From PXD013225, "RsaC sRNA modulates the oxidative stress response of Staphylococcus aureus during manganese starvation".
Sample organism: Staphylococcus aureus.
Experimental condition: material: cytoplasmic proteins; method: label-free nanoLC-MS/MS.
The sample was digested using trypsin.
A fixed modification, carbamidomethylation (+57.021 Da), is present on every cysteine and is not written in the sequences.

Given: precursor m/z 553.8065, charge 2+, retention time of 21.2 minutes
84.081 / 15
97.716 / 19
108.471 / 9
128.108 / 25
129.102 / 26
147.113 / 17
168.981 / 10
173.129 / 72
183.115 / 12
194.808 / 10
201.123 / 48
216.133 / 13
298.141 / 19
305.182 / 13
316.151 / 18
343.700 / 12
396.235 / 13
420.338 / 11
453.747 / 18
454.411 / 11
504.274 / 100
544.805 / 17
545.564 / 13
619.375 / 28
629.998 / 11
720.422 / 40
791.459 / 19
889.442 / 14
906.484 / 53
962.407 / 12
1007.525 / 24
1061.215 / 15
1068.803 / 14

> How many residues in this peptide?
It has 11 residues.

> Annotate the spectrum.
147.113 is y1, 305.182 is y3, 619.375 is y6, 720.422 is y7, 791.459 is y8, 396.235 is y8++, 906.484 is y9, 453.747 is y9++, 1007.525 is y10, 504.274 is y10++, 201.123 is b2, 316.151 is b3, 129.102 is y1-H2O, 216.133 is y2-H2O, 183.115 is b2-H2O, 298.141 is b3-H2O, 173.129 is a2, 544.805 is parent-H2O++, 84.081 is imm. K-NH3

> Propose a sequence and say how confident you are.
VTDATSKVASK
Assignment confidence: 0.99

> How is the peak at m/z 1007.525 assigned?
The peak at m/z 1007.525 comes from y10, that is, the last 10 residues (TDATSKVASK), charge 1+.

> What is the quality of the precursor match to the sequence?
The error is +0.5 ppm relative to the theoretical m/z of 553.8062.